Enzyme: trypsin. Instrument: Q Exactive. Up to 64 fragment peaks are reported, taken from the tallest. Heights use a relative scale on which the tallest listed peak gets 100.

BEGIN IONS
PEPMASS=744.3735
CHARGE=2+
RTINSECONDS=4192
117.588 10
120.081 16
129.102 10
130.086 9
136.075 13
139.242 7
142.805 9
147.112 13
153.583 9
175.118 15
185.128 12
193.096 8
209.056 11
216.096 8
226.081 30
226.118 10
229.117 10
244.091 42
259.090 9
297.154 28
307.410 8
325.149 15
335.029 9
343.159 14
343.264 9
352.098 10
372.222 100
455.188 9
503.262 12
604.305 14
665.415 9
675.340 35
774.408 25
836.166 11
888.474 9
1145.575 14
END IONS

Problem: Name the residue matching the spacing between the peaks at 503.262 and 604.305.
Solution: They sit 101.043 apart, and that matches threonine (T) (residue mass 101.048).

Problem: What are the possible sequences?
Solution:
1. ENVEELVATMPGAK, probability 99%

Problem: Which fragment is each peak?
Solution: {"y1-18": 129.102, "y1-17": 130.086, "y1": 147.112, "a2": 216.096, "b2-18": 226.081, "internal PGA": 226.118, "internal VE": 229.117, "b2": 244.091, "internal EE": 259.090, "b3-18": 325.149, "b3": 343.159, "y4": 372.222, "y5": 503.262, "y6": 604.305, "y7": 675.340, "y8": 774.408, "y11": 1145.575}

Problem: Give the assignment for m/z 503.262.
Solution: m/z 503.262, ion y5, the last 5 residues (MPGAK), charge 1+.

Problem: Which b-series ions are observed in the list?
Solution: b2 and b3.

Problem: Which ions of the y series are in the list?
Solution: y1, y4, y5, y6, y7, y8 and y11.

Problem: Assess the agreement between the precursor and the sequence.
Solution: Theoretical m/z 744.3741; mass error -0.9 ppm.